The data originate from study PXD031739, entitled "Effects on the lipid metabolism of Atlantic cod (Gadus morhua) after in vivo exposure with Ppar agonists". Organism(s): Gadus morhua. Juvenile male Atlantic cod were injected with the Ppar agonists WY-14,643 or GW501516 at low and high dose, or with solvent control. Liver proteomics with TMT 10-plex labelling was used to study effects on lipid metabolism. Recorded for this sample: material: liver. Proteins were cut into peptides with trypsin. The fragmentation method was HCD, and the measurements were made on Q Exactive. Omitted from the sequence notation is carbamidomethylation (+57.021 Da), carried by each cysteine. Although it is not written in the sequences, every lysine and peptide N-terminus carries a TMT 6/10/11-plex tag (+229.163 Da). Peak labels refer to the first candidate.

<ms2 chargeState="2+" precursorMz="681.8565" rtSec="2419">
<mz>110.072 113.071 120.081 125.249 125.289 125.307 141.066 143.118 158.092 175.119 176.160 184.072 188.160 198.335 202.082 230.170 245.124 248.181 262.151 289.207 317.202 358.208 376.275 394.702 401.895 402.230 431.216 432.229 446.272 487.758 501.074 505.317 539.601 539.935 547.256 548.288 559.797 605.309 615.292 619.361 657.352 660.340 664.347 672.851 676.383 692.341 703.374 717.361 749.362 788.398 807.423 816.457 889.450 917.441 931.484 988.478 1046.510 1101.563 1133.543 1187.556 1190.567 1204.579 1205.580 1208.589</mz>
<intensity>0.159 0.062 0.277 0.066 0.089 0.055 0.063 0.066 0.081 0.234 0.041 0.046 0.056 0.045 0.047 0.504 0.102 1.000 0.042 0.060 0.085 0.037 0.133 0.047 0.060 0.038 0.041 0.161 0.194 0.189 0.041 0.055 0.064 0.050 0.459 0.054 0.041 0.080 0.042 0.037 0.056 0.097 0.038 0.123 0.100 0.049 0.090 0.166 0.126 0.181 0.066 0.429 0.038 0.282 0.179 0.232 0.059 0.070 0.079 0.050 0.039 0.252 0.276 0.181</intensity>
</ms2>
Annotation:
175.119	y1+
262.151	y2+
446.272	y4+
703.374	y7+
816.457	y8+
931.484	y9+
1046.510	y10+
317.202	b1+
432.229	b2+
547.256	b3+
660.340	b4+
717.361	b5+
788.398	b6+
917.441	b7+
988.478	b8+
1101.563	b9+
158.092	y1-NH3+
245.124	y2-NH3+
358.208	y3-NH3+
289.207	a1+
889.450	a7+
672.851	precursor-H2O++
230.170	whole tag
Candidate: SDDIGAEALSR
Chance of being right: 0.99
PTMs: only the fixed ones
Chemical formula: C53[13C]4H96N15[15N]O22
Calculated mass: 1361.6990 Da
Intensity explained: 47%
Bonds covered: 10 of 10
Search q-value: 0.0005
Neutral mass: 1361.698 Da
Residues the ladder does not order: none